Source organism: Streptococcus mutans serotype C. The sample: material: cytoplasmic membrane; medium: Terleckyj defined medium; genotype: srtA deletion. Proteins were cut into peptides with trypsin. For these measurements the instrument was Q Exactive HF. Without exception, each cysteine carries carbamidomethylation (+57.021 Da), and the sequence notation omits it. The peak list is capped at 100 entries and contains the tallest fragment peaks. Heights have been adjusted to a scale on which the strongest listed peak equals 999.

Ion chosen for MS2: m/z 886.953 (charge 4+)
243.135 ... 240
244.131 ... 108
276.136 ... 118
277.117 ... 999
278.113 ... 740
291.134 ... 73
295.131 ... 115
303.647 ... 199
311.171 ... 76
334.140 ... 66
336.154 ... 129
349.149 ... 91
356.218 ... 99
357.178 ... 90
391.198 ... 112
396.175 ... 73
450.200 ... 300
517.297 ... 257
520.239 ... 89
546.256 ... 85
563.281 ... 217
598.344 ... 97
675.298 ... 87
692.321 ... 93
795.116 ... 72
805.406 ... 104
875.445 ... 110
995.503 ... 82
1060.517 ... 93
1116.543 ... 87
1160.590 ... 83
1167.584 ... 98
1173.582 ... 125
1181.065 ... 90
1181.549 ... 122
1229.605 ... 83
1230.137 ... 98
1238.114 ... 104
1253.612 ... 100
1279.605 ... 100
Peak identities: 277.12 y_2-H2O | 450.20 b_4 | 563.28 b_5 | 336.15 b_3 | 276.14 int GAF | 295.13 y_2 | 391.20 int YNI | 805.41 b_7 | 1253.61 y_11-NH3 | 356.22 int IEL | 692.32 b_6 | 349.15 int AYN | 357.18 int NIE | 520.24 int YNIE | 675.30 b_6-NH3 | 546.26 b_5-NH3 | 396.18 y_3
ID: TAYNIELIELLSDKHLEYEKETGAFQLTEF 0.60; or something unlisted 0.40
Precursor neutral mass: 3543.783 Da